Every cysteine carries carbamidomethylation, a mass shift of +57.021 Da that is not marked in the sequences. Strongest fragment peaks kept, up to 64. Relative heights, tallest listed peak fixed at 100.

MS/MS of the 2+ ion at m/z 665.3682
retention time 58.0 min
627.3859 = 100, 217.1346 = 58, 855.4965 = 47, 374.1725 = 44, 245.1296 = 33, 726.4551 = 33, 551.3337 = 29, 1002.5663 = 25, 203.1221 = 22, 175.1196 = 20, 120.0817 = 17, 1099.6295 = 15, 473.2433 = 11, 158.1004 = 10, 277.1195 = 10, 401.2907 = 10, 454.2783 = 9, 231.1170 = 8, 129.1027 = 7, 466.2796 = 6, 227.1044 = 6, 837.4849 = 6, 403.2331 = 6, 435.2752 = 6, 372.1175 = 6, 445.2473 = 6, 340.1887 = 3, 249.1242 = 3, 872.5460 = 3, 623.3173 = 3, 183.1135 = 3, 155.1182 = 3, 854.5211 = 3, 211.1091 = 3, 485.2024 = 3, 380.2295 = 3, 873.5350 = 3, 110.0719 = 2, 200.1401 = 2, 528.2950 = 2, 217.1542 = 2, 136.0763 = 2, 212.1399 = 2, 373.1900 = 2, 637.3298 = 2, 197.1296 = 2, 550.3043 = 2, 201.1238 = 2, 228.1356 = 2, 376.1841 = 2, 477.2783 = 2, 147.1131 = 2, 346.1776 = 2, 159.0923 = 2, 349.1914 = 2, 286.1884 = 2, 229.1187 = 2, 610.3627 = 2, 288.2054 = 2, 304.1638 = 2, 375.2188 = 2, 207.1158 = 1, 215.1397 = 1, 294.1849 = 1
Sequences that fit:
* MVPFQ[Deamidated]VPEILR [99%]
PTMs: deamidation on Q5; Monoisotopic mass: 1328.7162 Da; Mass error: +4.2 ppm; Intensity explained: 76%; Backbone bonds with an ion: 8 of 10; Order taken from the database: M1-V2, P7-E8
Interpreted peaks:
627.3859 = 100 [y5], 217.1346 = 58 [internal PF-CO], 855.4965 = 47 [y7], 374.1725 = 44 [internal PFQ[Deamidated]], 245.1296 = 33 [internal PF], 726.4551 = 33 [y6], 551.3337 = 29 [none], 1002.5663 = 25 [y8], 203.1221 = 22 [a2], 175.1196 = 20 [y1], 120.0817 = 17 [imm(F)], 1099.6295 = 15 [y9], 473.2433 = 11 [internal VPFQ[Deamidated]], 158.1004 = 10 [none], 277.1195 = 10 [internal FQ[Deamidated]], 401.2907 = 10 [y3], 454.2783 = 9 [none], 231.1170 = 8 [b2], 129.1027 = 7 [none], 466.2796 = 6 [none], 227.1044 = 6 [internal PE], 837.4849 = 6 [y7-H2O], 403.2331 = 6 [none], 435.2752 = 6 [none], 372.1175 = 6 [none], 445.2473 = 6 [none], 340.1887 = 3 [internal PEI], 249.1242 = 3 [internal FQ[Deamidated]-CO], 872.5460 = 3 [none], 623.3173 = 3 [none], 183.1135 = 3 [none], 155.1182 = 3 [none], 854.5211 = 3 [none], 211.1091 = 3 [none], 485.2024 = 3 [none], 380.2295 = 3 [none], 873.5350 = 3 [none], 110.0719 = 2 [none], 200.1401 = 2 [none], 528.2950 = 2 [none], 217.1542 = 2 [none], 136.0763 = 2 [none], 212.1399 = 2 [none], 373.1900 = 2 [none], 637.3298 = 2 [none], 197.1296 = 2 [internal VP], 550.3043 = 2 [none], 201.1238 = 2 [internal Q[Deamidated]V-CO], 228.1356 = 2 [none], 376.1841 = 2 [none], 477.2783 = 2 [none], 147.1131 = 2 [none], 346.1776 = 2 [none], 159.0923 = 2 [none], 349.1914 = 2 [none], 286.1884 = 2 [none], 229.1187 = 2 [internal Q[Deamidated]V], 610.3627 = 2 [y5-NH3], 288.2054 = 2 [y2], 304.1638 = 2 [none], 375.2188 = 2 [none], 207.1158 = 1 [none], 215.1397 = 1 [none], 294.1849 = 1 [none]

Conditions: Organism: Homo sapiens. Peptides were produced with trypsin as the protease. Frag. method: HCD.